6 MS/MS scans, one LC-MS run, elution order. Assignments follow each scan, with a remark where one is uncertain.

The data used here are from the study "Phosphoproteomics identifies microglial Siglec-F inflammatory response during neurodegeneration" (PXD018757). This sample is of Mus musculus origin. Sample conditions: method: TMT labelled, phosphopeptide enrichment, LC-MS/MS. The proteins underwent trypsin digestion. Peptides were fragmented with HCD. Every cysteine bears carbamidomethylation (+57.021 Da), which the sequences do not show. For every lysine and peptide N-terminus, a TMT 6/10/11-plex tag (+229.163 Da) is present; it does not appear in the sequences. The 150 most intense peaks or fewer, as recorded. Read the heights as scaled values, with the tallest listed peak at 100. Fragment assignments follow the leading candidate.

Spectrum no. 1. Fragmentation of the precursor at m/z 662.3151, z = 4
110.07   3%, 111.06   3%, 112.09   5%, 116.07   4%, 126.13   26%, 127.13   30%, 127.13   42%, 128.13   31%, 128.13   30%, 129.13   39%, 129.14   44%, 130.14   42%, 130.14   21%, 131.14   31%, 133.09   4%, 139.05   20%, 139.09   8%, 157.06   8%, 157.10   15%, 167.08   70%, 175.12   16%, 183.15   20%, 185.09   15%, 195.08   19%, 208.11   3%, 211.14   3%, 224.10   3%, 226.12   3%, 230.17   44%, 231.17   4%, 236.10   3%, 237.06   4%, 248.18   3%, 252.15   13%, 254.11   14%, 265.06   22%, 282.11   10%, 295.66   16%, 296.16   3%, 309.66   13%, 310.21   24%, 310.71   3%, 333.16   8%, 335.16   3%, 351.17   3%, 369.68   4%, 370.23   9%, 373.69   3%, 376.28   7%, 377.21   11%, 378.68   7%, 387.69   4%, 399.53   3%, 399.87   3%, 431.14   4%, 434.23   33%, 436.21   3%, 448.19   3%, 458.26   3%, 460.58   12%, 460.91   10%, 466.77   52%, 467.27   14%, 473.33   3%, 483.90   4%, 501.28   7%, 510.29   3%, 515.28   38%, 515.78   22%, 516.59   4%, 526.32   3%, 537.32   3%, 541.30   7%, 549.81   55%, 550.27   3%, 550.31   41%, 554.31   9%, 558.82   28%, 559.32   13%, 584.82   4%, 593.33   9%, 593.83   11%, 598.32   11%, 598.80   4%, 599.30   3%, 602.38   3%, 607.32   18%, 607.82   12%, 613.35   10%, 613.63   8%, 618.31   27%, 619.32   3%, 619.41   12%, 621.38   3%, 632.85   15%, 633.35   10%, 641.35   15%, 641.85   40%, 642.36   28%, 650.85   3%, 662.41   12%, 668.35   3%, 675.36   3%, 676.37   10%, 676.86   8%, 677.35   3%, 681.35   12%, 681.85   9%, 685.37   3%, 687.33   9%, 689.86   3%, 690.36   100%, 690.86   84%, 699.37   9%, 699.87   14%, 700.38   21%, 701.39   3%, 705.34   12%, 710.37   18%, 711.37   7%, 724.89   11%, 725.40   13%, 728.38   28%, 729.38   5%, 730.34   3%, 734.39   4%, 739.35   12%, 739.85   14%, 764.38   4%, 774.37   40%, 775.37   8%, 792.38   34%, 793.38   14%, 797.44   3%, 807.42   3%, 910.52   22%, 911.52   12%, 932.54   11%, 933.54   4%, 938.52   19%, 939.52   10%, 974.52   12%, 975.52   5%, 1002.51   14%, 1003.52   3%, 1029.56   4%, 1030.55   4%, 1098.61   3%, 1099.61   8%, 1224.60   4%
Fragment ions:
  112.09 imm R-NH3
  126.13 reporter ion
  127.13 reporter ion
  127.13 reporter ion
  128.13 reporter ion
  128.13 reporter ion
  129.13 reporter ion
  129.14 reporter ion
  130.14 reporter ion
  130.14 reporter ion
  131.14 reporter ion
  175.12 y1
  230.17 whole tag
  231.17 whole tag+i
  310.21 y3^2
  310.71 y3^2+i
  370.23 b2-CH4SO
  377.21 b1
  399.53 y8^3
  399.87 y8^3+i
  434.23 b2
  458.26 y6-NH3^2
  466.77 y6^2
  467.27 y6^2+i
  501.28 y7-H3PO4^2
  549.81 y8-H3PO4^2
  550.27 y7^2
  550.31 y8-H3PO4^2+i
  554.31 b4-CH4SO
  593.33 y9-H3PO4^2
  593.83 y9-H3PO4^2+i
  598.80 y8^2
  599.30 y8^2+i
  602.38 y3-NH3
  618.31 b4
  619.32 b4+i
  619.41 y3
  641.35 b5-CH4SO
  641.85 y10-H3PO4^2
  642.36 y10-H3PO4^2+i
  677.35 a5
  687.33 b5-H2O
  705.34 b5
  728.38 b6-CH4SO
  729.38 b6-CH4SO+i
  764.38 a6
  774.37 b6-H2O
  775.37 b6-H2O+i
  792.38 b6
  793.38 b6+i
  932.54 y6
  933.54 y6+i
  938.52 b8-CH4SO
  939.52 b8-CH4SO+i
  974.52 a8
  975.52 a8+i
  1002.51 b8
  1003.52 b8+i
  1098.61 y8-H3PO4
Proposed peptide: M[Oxidation]GPSSSPIPS[Phospho]PSPS[Phospho]PTDSKR
How sure: more likely than not, 70%
Next best: M[Oxidation]GPSSS[Phospho]PIPSPSPS[Phospho]PTDSKR (less likely, 20%); M[Oxidation]GPSSSPIPS[Phospho]PS[Phospho]PSPTDSKR (less likely, 5%)
Localization is not certain.
From protein: Protein kinase C gamma type (Prkcg, P63318)

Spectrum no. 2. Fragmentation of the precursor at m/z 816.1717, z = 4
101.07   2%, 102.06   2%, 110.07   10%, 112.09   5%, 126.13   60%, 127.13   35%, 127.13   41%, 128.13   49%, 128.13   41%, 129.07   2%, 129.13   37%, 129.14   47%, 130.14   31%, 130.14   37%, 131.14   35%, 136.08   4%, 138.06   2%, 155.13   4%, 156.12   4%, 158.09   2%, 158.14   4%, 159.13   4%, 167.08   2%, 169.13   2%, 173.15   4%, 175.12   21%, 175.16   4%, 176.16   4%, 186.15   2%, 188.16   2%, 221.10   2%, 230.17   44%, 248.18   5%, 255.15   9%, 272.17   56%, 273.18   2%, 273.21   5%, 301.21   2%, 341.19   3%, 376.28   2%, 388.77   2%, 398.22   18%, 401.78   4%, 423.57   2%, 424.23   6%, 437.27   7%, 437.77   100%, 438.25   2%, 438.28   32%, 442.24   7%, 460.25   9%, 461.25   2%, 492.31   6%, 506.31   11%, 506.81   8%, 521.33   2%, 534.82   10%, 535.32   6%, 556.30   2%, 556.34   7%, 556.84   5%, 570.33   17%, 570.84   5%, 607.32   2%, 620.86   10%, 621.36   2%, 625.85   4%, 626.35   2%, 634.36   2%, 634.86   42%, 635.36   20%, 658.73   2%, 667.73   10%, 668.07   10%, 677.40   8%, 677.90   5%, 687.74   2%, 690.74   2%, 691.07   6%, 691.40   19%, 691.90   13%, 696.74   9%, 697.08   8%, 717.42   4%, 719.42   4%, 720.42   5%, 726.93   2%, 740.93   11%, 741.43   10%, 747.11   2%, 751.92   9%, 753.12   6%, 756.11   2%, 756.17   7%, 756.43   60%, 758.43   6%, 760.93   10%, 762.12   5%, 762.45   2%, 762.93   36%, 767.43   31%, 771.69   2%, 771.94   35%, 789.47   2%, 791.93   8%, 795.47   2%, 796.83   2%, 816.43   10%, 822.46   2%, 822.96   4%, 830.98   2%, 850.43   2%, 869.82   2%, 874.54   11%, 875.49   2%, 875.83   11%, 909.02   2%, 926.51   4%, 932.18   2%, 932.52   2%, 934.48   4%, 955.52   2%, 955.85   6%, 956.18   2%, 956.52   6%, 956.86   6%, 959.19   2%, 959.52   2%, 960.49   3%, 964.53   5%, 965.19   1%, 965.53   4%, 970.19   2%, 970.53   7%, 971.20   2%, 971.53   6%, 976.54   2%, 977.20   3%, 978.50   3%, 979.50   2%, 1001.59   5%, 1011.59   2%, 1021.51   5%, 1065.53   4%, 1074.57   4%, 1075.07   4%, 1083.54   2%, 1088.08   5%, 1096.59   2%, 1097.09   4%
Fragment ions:
  101.07 int GA-CO
  102.06 imm E
  110.07 imm H
  112.09 imm R-NH3
  126.13 reporter ion
  127.13 reporter ion
  127.13 reporter ion
  128.13 reporter ion
  128.13 reporter ion
  129.07 int GA
  129.13 reporter ion
  129.14 reporter ion
  130.14 reporter ion
  130.14 reporter ion
  131.14 reporter ion
  136.08 imm Y
  158.09 y1-NH3
  175.12 y1
  230.17 whole tag
  255.15 y2-NH3
  272.17 y2
  273.18 y2+i
  273.21 a1
  301.21 b1
  341.19 y3-H3PO4
  423.57 b8^3
  437.77 b4^2
  438.28 b4^2+i
  442.24 y4-H3PO4
  506.31 b5^2
  506.81 b5^2+i
  521.33 int YK
  534.82 b6^2
  535.32 b6^2+i
  570.33 b7^2
  570.84 b7^2+i
  625.85 b8-H2O^2
  626.35 b8-H2O^2+i
  634.86 b8^2
  635.36 b8^2+i
  667.73 b12^3
  668.07 b12^3+i
  691.40 b9^2
  691.90 b9^2+i
  740.93 b10^2
  741.43 b10^2+i
  822.46 b11^2
  822.96 b11^2+i
  874.54 b4
  1011.59 b5
Proposed peptide: AKTDHGAEIVYKS[Phospho]PVVSGDTS[Phospho]PR
How sure: less likely, 25%
Next best: AKTDHGAEIVYKSPVVS[Phospho]GDTS[Phospho]PR (less likely, 20%); AKTDHGAEIVYKS[Phospho]PVVS[Phospho]GDTSPR (less likely, 20%); AKTDHGAEIVY[Phospho]KSPVVSGDTS[Phospho]PR (less likely, 10%)
Localization is not certain.

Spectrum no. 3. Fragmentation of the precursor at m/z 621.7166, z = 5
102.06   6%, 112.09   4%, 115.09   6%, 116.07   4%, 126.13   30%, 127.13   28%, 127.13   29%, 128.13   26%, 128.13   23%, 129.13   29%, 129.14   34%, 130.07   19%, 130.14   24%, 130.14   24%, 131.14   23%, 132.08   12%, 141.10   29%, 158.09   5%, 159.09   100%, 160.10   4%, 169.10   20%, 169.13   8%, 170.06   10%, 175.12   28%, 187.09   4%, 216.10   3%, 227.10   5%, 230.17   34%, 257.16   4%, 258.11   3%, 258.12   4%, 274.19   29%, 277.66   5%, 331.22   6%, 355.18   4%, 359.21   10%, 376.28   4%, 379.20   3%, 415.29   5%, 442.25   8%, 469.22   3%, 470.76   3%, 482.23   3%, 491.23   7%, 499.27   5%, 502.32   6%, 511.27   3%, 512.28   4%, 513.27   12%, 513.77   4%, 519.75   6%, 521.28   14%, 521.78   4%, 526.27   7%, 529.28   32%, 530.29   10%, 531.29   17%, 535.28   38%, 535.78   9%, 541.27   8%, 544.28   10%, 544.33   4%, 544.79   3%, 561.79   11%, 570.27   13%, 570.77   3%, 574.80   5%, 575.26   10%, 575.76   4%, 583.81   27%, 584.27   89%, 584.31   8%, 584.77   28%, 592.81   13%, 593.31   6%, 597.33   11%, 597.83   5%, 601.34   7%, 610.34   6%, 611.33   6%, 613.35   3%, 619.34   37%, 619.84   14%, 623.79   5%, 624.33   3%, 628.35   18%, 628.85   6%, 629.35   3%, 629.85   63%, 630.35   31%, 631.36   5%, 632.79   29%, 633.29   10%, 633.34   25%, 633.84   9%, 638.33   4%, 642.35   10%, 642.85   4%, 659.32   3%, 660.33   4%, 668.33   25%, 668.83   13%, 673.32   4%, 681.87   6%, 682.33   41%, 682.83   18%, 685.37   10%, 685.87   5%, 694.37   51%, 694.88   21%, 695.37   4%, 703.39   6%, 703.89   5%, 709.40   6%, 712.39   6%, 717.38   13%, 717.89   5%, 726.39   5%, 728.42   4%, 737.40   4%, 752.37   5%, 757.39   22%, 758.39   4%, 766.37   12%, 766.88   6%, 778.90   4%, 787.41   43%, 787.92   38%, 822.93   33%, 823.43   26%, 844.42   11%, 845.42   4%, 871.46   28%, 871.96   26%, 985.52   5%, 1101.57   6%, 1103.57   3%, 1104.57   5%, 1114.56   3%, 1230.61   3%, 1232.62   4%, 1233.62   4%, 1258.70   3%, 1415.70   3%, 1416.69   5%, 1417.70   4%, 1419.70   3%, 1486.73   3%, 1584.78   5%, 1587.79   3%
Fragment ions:
  102.06 imm E
  112.09 imm R-NH3
  126.13 reporter ion
  127.13 reporter ion
  127.13 reporter ion
  128.13 reporter ion
  128.13 reporter ion
  129.13 reporter ion
  129.14 reporter ion
  130.14 reporter ion
  130.14 reporter ion
  131.14 reporter ion
  141.10 int PA-CO
  158.09 y1-NH3
  159.09 imm W
  160.10 imm W+i
  169.10 int PA
  175.12 y1
  227.10 int EP
  230.17 whole tag
  257.16 y2-NH3
  258.11 int EQ
  258.12 int AW
  274.19 y2
  331.22 a1
  355.18 int PAW
  359.21 b1
  379.20 y6^2
  415.29 int GK
  442.25 b2-H2O
  470.76 b7-H3PO4^2
  482.23 b6-H2O^2
  491.23 b6^2
  502.32 int GKS
  519.75 b7^2
  529.28 b3-H3PO4
  530.29 b3-H3PO4+i
  531.29 y4
  535.28 b8-H3PO4^2
  535.78 b8-H3PO4^2+i
  541.27 int PTRGE
  544.33 int EGK
  575.26 b8-H2O^2
  575.76 b8-H2O^2+i
  583.81 b9-H3PO4^2
  584.27 b8^2
  584.31 b9-H3PO4^2+i
  584.77 b8^2+i
  601.34 y8^2
  623.79 b9-H2O^2
  629.85 y9^2
  630.35 y9^2+i
  631.36 int EGKS
  632.79 b9^2
  633.29 b9^2+i
  633.34 b10-H3PO4^2
  633.84 b10-H3PO4^2+i
  638.33 int PTRGEP
  660.33 y5
  673.32 b10-H2O^2
  681.87 b11-H3PO4^2
  682.33 b10^2
  682.83 b10^2+i
  685.37 y10-H2O^2
  685.87 y10-H2O^2+i
  694.37 y10^2
  694.88 y10^2+i
  695.37 y10^2+2i
  717.38 b12-H3PO4^2
  717.89 b12-H3PO4^2+i
  757.39 y6
  758.39 y6+i
  766.37 b12^2
  766.88 b12^2+i
  778.90 y11-NH3^2
  787.41 y11^2
  787.92 y11^2+i
  822.93 y12^2
  823.43 y12^2+i
  844.42 y7
  845.42 y7+i
  871.46 y13^2
  871.96 y13^2+i
  1258.70 y9
Proposed peptide: ETS[Phospho]PTRGEPVPAWEGKSPEQEVR
How sure: more likely than not, 65%
Next best: ET[Phospho]SPTRGEPVPAWEGKSPEQEVR (less likely, 35%)
Localization is not certain.
From protein: Microtubule-associated protein 1A (Map1a, Q9QYR6)

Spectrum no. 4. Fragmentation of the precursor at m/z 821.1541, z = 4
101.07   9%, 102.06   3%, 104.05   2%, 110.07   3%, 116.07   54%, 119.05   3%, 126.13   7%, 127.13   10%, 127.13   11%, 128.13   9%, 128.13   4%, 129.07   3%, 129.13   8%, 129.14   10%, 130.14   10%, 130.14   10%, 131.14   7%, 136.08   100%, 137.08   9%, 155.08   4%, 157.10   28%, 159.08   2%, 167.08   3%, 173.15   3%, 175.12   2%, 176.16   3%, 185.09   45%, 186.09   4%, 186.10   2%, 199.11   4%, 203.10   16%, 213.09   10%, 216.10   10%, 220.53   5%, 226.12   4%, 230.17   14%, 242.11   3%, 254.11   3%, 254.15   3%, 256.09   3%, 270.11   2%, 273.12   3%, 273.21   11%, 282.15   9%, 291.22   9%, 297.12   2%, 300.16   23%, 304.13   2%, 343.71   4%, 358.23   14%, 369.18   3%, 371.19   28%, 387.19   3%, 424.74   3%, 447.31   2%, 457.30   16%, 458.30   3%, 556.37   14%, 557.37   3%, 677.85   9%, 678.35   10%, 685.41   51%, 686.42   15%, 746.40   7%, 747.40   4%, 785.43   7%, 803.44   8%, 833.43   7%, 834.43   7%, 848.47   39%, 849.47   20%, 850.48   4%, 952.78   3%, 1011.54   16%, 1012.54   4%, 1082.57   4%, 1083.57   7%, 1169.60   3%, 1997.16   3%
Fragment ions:
  101.07 imm Q
  102.06 imm E
  104.05 imm M
  116.07 y1
  126.13 reporter ion
  127.13 reporter ion
  127.13 reporter ion
  128.13 reporter ion
  128.13 reporter ion
  129.07 int GA
  129.13 reporter ion
  129.14 reporter ion
  130.14 reporter ion
  130.14 reporter ion
  131.14 reporter ion
  136.08 imm Y
  137.08 imm Y+i
  155.08 int PG
  159.08 int AS
  185.09 y2-H2O
  186.09 int QG
  186.10 y2-H2O+i
  199.11 int TP
  203.10 y2
  216.10 int SQ
  226.12 int PGA
  230.17 whole tag
  273.12 int SQG
  282.15 y3-H2O
  300.16 y3
  358.23 b1
  369.18 y4-H2O
  387.19 y4
  457.30 b2
  458.30 b2+i
  556.37 b3
  557.37 b3+i
  685.41 b4
  686.42 b4+i
  848.47 b5
  849.47 b5+i
  850.48 b5+2i
  1011.54 b6
  1012.54 b6+i
  1082.57 b7
  1169.60 b8
Proposed peptide: QVVEYYASQGIS[Phospho]PGAPRPSTPAMTPSPSP
How sure: about even, 40%
Next best: QVVEYYASQGISPGAPRPST[Phospho]PAMTPSPSP (less likely, 25%); QVVEYYASQGISPGAPRPSTPAMT[Phospho]PSPSP (less likely, 15%); QVVEYYASQGISPGAPRPS[Phospho]TPAMTPSPSP (less likely, 10%)
Localization is not certain.
From protein: Copine-6 (Cpne6, Q9Z140)

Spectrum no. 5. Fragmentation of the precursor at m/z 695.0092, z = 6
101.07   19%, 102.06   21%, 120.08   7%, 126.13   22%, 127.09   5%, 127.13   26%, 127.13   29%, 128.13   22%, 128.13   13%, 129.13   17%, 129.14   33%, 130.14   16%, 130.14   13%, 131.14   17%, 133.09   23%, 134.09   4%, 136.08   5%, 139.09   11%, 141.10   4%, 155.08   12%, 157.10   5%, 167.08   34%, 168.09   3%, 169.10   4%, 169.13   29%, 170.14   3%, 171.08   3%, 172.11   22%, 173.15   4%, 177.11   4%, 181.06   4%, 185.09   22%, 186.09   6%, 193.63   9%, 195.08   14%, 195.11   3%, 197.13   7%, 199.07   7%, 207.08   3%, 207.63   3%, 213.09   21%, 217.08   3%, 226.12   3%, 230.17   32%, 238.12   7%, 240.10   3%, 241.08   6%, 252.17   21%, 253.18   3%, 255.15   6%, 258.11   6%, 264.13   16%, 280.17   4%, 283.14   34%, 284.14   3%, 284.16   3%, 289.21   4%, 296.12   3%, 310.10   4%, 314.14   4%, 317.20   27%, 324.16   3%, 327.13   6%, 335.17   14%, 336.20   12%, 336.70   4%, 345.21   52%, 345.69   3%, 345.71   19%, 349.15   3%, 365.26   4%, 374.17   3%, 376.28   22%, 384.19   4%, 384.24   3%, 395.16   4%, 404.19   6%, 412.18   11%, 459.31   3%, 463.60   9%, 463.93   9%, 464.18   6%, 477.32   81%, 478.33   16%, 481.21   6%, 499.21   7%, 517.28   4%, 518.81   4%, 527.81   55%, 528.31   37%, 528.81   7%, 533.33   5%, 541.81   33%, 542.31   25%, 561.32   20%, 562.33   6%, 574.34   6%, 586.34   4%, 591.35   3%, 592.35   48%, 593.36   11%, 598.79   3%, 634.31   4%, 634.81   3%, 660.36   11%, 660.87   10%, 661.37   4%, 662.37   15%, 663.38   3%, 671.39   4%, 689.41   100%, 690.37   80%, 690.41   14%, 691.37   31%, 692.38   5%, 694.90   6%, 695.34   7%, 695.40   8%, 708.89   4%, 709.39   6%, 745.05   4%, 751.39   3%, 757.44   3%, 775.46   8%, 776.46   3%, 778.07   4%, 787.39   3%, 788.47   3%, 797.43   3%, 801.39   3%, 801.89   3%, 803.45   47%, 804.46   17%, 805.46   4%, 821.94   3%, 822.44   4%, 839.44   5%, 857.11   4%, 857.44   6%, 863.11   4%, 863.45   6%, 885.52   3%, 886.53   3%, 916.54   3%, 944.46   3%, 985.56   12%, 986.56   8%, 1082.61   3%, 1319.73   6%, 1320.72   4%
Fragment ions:
  101.07 imm Q
  102.06 imm E
  120.08 imm F
  126.13 reporter ion
  127.09 int PG-CO
  127.13 reporter ion
  127.13 reporter ion
  128.13 reporter ion
  128.13 reporter ion
  129.13 reporter ion
  129.14 reporter ion
  130.14 reporter ion
  130.14 reporter ion
  131.14 reporter ion
  141.10 int PA-CO
  155.08 int PG
  157.10 int PS-CO
  167.08 int PS-H2O
  168.09 int PS-H2O+i
  169.10 int PA
  169.13 int VP-CO
  170.14 int VP-CO+i
  185.09 int PS
  186.09 int GQ
  195.11 int PP
  197.13 int VP
  199.07 int ES-H2O
  213.09 int PD
  217.08 int ES
  226.12 int APG
  230.17 whole tag
  240.10 int QE-H2O
  258.11 int QE
  283.14 int PGQ
  284.14 int PGQ+i
  284.16 int VPS
  289.21 a1
  296.12 int ESP-H2O
  314.14 int ESP
  317.20 b1
  324.16 int PPE
  336.20 y4-H2O^2
  336.70 y4-H2O^2+i
  345.21 y4^2
  345.71 y4^2+i
  374.17 int PFE
  376.28 y1
  412.18 int PGQE
  459.31 y2-H2O
  477.32 y2
  478.33 y2+i
  499.21 int PGQES
  533.33 a3
  561.32 b3
  562.33 b3+i
  574.34 y3-H2O
  592.35 y3
  593.36 y3+i
  662.37 a4
  663.38 a4+i
  671.39 y4-H2O
  689.41 y4
  690.37 b4
  690.41 y4+i
  691.37 b4+i
  692.38 b4+2i
  775.46 a5
  776.46 a5+i
  788.47 y5
  803.45 b5
  804.46 b5+i
  805.46 b5+2i
  885.52 y6
  886.53 y6+i
  916.54 b6
  985.56 b7-H3PO4
  986.56 b7-H3PO4+i
  1082.61 b8-H3PO4
Proposed peptide: SPFEIIS[Phospho]PPAS[Phospho]PPEM[Oxidation]TGQRVPSAPGQESPVPDTK
How sure: about even, 45%
Next best: SPFEIIS[Phospho]PPASPPEM[Oxidation]TGQRVPSAPGQES[Phospho]PVPDTK (less likely, 35%); SPFEIIS[Phospho]PPASPPEM[Oxidation]TGQRVPS[Phospho]APGQESPVPDTK (less likely, 5%)
Localization is not certain.
From protein: Microtubule-associated protein 1A (Map1a, Q9QYR6)

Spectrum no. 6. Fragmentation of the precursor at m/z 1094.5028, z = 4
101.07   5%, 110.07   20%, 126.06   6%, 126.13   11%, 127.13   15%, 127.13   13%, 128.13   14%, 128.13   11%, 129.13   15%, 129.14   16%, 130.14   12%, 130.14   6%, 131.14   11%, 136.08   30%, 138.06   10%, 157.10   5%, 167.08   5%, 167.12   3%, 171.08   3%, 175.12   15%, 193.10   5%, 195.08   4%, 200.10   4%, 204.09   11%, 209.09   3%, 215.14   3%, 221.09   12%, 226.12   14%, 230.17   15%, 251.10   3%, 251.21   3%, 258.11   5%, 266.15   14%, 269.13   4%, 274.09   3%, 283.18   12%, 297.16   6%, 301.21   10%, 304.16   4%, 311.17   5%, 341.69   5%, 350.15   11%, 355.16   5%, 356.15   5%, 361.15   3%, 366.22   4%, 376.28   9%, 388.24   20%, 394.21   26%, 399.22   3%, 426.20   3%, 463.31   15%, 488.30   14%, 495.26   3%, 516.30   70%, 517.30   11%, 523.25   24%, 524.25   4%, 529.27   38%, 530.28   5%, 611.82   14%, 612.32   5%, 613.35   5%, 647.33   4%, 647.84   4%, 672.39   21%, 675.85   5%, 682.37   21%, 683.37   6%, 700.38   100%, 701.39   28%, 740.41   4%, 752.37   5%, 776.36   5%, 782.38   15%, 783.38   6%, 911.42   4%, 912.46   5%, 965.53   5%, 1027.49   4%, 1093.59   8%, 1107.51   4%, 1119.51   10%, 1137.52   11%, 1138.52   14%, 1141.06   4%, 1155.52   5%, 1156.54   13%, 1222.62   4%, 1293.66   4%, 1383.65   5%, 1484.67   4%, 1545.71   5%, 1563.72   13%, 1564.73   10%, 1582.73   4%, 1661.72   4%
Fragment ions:
  101.07 imm Q
  110.07 imm H
  126.13 reporter ion
  127.13 reporter ion
  127.13 reporter ion
  128.13 reporter ion
  128.13 reporter ion
  129.13 reporter ion
  129.14 reporter ion
  130.14 reporter ion
  130.14 reporter ion
  131.14 reporter ion
  136.08 imm Y
  175.12 y1
  193.10 int GY-CO
  200.10 int AQ
  215.14 int TL
  221.09 int GY
  226.12 int QP
  230.17 whole tag
  251.10 int YS
  258.11 int QE
  266.15 int PPA
  297.16 int PAQ
  301.21 b1
  304.16 y2
  350.15 int PDH
  355.16 int PQE
  356.15 int PEE
  388.24 b2
  394.21 int PPAQ
  426.20 int PAQE
  488.30 a3
  516.30 b3
  517.30 b3+i
  523.25 int PPAQE
  524.25 int PPAQE+i
  529.27 y4
  530.28 y4+i
  613.35 b4
  672.39 a5
  682.37 b5-H2O
  683.37 b5-H2O+i
  700.38 b5
  701.39 b5+i
  782.38 y7-H3PO4
  783.38 y7-H3PO4+i
  911.42 y8-H3PO4
  965.53 b8
  1222.62 b10
  1293.66 b11
  1563.72 y14-H3PO4
  1564.73 y14-H3PO4+i
  1661.72 y14
Proposed peptide: ASQPSPPAQEAGYSTLAQSYTPDHPSELPEEPSS[Phospho]PQER
How sure: more likely than not, 65%
Next best: ASQPSPPAQEAGYSTLAQSYTPDHPSELPEEPS[Phospho]SPQER (less likely, 20%)
Localization is not certain.
From protein: Microtubule-associated protein 2 (Map2, P20357)